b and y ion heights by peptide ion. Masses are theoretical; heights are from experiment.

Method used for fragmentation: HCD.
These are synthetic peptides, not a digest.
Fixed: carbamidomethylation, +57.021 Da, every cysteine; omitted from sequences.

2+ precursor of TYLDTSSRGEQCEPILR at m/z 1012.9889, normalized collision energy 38
175.119 Th / 1.00 (y1)
265.118 Th / 0.67 (b2)
288.203 Th / 0.16 (y2)
378.202 Th / 0.04 (b3)
401.287 Th / 0.03 (y3)
493.229 Th / 0.07 (b4)
498.340 Th / 0.93 (y4)
594.277 Th / 0.01 (b5)
627.382 Th / 0.08 (y5)
672.838 Th / 0.02 (y11²⁺)
766.878 Th / 0.18 (y13²⁺)
787.413 Th / 0.12 (y6)
915.472 Th / 0.16 (y7)
924.442 Th / 0.06 (b8)
1044.514 Th / 0.08 (y8)
1101.536 Th / 0.31 (y9)
1110.506 Th / 0.09 (b10)
1238.565 Th / 0.06 (b11)
1398.595 Th / 0.05 (b12)
1527.638 Th / 0.08 (b13)

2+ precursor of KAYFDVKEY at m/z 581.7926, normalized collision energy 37
182.081 Th / 1.00 (y1)
200.139 Th / 0.43 (b2)
363.203 Th / 0.36 (b3)
439.219 Th / 0.93 (y3)
491.256 Th / 0.14 (b8²⁺)
510.271 Th / 0.36 (b4)
538.287 Th / 0.29 (y4)
625.298 Th / 0.86 (b5)
653.314 Th / 0.14 (y5)
724.366 Th / 0.71 (b6)
800.383 Th / 0.14 (y6)
852.461 Th / 0.14 (b7)
963.446 Th / 0.14 (y7)

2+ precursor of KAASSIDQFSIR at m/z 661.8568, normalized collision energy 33
175.119 Th / 0.24 (y1)
200.139 Th / 0.18 (b2)
271.176 Th / 0.16 (b3)
288.203 Th / 0.03 (y2)
358.208 Th / 0.10 (b4)
375.235 Th / 0.09 (y3)
445.241 Th / 0.03 (b5)
522.303 Th / 0.10 (y4)
558.325 Th / 0.03 (b6)
650.362 Th / 0.65 (y5)
673.352 Th / 0.08 (b7)
765.389 Th / 0.41 (y6)
878.473 Th / 0.25 (y7)
965.505 Th / 0.47 (y8)
1052.537 Th / 0.68 (y9)
1123.574 Th / 1.00 (y10)
1194.611 Th / 0.87 (y11)

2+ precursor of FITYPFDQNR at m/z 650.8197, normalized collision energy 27
175.119 Th / 0.01 (y1)
261.160 Th / 0.32 (b2)
362.207 Th / 0.23 (b3)
388.688 Th / 0.32 (y6²⁺)
417.220 Th / 0.08 (y3)
470.220 Th / 0.08 (y7²⁺)
525.271 Th / 0.02 (b4)
532.247 Th / 0.03 (y4)
679.316 Th / 0.06 (y5)
776.369 Th / 1.00 (y6)
939.432 Th / 0.18 (y7)
1040.480 Th / 0.49 (y8)

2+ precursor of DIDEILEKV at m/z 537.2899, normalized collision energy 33
118.086 Th / 0.14 (y1)
229.118 Th / 0.40 (b2)
246.181 Th / 0.64 (y2)
344.145 Th / 0.25 (b3)
375.224 Th / 0.30 (y3)
473.188 Th / 0.19 (b4)
488.308 Th / 0.34 (y4)
601.392 Th / 0.26 (y5)
730.435 Th / 0.18 (y6)
845.461 Th / 1.00 (y7)

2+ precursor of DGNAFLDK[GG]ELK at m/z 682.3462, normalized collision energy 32
147.113 Th / 0.17 (y1)
173.056 Th / 0.09 (b2)
260.197 Th / 0.15 (y2)
287.099 Th / 0.54 (b3)
358.136 Th / 0.41 (b4)
389.239 Th / 0.10 (y3)
503.782 Th / 0.04 (y7²⁺)
505.204 Th / 0.10 (b5)
539.301 Th / 0.03 (y8²⁺)
596.322 Th / 0.02 (y9²⁺)
624.833 Th / 0.02 (y10²⁺)
631.377 Th / 0.30 (y4)
733.315 Th / 0.02 (b7)
746.404 Th / 0.62 (y5)
859.488 Th / 1.00 (y6)
1006.557 Th / 1.00 (y7)
1077.594 Th / 0.32 (y8)
1104.496 Th / 0.02 (b9)
1191.637 Th / 0.03 (y9)
1248.658 Th / 0.02 (y10)

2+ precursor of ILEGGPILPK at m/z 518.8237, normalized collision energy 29
147.113 Th / 0.03 (y1)
227.175 Th / 0.47 (b2)
244.166 Th / 0.30 (y2)
356.218 Th / 0.04 (b3)
357.250 Th / 0.09 (y3)
462.282 Th / 0.05 (y9²⁺)
567.314 Th / 0.14 (b6)
567.386 Th / 0.03 (y5)
624.408 Th / 0.05 (y6)
680.398 Th / 0.06 (b7)
681.429 Th / 0.38 (y7)
793.482 Th / 0.04 (b8)
810.472 Th / 1.00 (y8)
923.556 Th / 0.22 (y9)

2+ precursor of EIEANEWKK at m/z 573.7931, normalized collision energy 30
147.113 Th / 0.18 (y1)
243.134 Th / 0.35 (b2)
275.208 Th / 0.01 (y2)
372.177 Th / 0.11 (b3)
388.208 Th / 0.04 (y6²⁺)
443.214 Th / 0.03 (b4)
452.730 Th / 0.05 (y7²⁺)
509.272 Th / 0.07 (y8²⁺)
590.330 Th / 0.01 (y4)
704.373 Th / 0.53 (y5)
775.410 Th / 0.82 (y6)
904.452 Th / 1.00 (y7)
1000.473 Th / 0.01 (b8)
1017.536 Th / 0.02 (y8)

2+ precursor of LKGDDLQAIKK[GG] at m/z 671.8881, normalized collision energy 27
242.186 Th / 0.23 (b2)
261.156 Th / 0.39 (y1)
389.251 Th / 0.41 (y2)
414.235 Th / 0.11 (b4)
502.335 Th / 0.12 (y3)
529.262 Th / 0.13 (b5)
573.372 Th / 0.22 (y4)
615.346 Th / 0.63 (y10²⁺)
642.346 Th / 0.07 (b6)
701.430 Th / 0.11 (y5)
770.404 Th / 0.09 (b7)
814.515 Th / 0.14 (y6)
841.441 Th / 0.11 (b8)
929.541 Th / 0.12 (y7)
954.525 Th / 0.30 (b9)
1082.620 Th / 0.16 (b10)
1101.590 Th / 1.00 (y9)